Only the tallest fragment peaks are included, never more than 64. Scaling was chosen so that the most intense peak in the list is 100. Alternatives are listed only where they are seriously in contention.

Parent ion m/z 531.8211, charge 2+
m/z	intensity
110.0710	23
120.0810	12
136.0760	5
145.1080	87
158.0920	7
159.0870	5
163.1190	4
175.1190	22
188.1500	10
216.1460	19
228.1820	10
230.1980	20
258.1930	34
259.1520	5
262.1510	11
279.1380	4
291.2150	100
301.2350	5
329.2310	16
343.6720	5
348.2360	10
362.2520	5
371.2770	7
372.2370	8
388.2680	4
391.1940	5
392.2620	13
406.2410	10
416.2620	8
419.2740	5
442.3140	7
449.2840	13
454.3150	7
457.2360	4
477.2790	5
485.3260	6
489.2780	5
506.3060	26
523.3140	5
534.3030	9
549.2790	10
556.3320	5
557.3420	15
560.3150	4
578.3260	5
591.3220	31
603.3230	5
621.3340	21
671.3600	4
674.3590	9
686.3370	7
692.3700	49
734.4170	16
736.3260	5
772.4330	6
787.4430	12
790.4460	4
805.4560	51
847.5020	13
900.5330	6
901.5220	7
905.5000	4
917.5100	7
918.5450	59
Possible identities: {"(itraq4)-ILTGGADK(itraq4)": "95%"}
Modifications: an iTRAQ 4-plex tag on the N-terminus and an iTRAQ 4-plex tag on K8 | Formula: C41[13C]6H83N11[15N]2O14 | Theoretical neutral mass: 1061.6324 Da | Bonds covered: 7 of 7 | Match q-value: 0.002 | Source protein: Pre-mRNA-processing factor 19 (Prpf19, Q99KP6) | Species: Mus musculus | Order not shown by the fragments: none
Ions assigned: tag ion at 145.1080 | a(1) at 230.1980 | b(1) at 258.1930 | y(1) at 291.2150 | b(2) at 371.2770 | y(2) at 406.2410 | b(3)-H2O at 454.3150 | y(3) at 477.2790 | parent-NH3 2+ at 523.3140 | y(4) at 534.3030 | y(5) at 591.3220 | y(6)-H2O at 674.3590 | y(6) at 692.3700 | b(7) at 772.4330 | y(7)-H2O at 787.4430 | y(7) at 805.4560
Probably mixed in: (itraq4)-ALLDNTK(itraq4) (2+, m/z 531.82): b(2) at 329.2310 | y(2) at 392.2620 | b(3) at 442.3140 | y(3) at 506.3060 | b(4) at 557.3420 | y(4) at 621.3340 | y(5) at 734.4170 | y(6) at 847.5020

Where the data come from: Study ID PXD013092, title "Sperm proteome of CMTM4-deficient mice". Origin (species): Mus musculus. Sample details: material: sperm; itraq mix: Cmtm4 knockout and wild type. The digesting enzyme was trypsin. Instrument: Q Exactive.